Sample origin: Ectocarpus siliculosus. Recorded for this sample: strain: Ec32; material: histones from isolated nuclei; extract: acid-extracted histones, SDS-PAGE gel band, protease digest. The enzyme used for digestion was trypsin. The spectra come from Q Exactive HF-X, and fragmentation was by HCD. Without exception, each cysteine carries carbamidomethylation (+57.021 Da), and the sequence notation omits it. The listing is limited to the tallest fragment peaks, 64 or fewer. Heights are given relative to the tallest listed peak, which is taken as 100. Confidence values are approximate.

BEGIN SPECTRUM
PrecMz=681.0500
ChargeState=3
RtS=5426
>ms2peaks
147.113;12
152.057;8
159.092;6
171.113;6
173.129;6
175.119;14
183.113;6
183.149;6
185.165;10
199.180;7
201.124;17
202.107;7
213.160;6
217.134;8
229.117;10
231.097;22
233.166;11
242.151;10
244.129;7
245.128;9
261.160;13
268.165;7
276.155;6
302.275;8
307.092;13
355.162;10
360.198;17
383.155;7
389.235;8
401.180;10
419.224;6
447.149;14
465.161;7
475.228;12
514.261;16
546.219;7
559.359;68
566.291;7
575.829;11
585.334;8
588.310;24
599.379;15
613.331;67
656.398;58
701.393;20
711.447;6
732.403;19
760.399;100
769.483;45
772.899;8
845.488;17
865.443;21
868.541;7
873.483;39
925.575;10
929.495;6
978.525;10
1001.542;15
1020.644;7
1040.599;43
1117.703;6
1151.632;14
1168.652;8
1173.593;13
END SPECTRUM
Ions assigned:
mz,ion
147.11,y1+
276.16,y2+
389.24,y3+
599.38,y5+
656.40,y6+
769.48,y7+
868.54,y8+
925.58,y9+
1040.60,y10+
1168.65,y11+
401.18,b3+
514.26,b4+
613.33,b5+
760.40,b6+
873.48,b7+
1001.54,b8+
1173.59,b10+
1151.63,y11-NH3+
575.83,y11-H2O++
585.33,a5+
732.40,a6+
845.49,a7+
171.11,LG internal
185.17,LV-CO internal
201.12,DL-CO internal
213.16,LV internal
229.12,DL internal
233.17,FL-CO internal
242.15,LQ internal
261.16,FL internal
268.17,LGP internal
Sequence: REDLVFLQN(+0.98)GVLGPLLEK
Chance of being right: 0.99
Modifications: deamidation on N9; Formula: C93H153N23O28; Theoretical neutral mass: 2040.1255 Da; Intensity explained: 62%; Backbone bonds with an ion: 14 of 17; Protein match: Uncharacterized protein (Esi_0043_0109, D8LN64)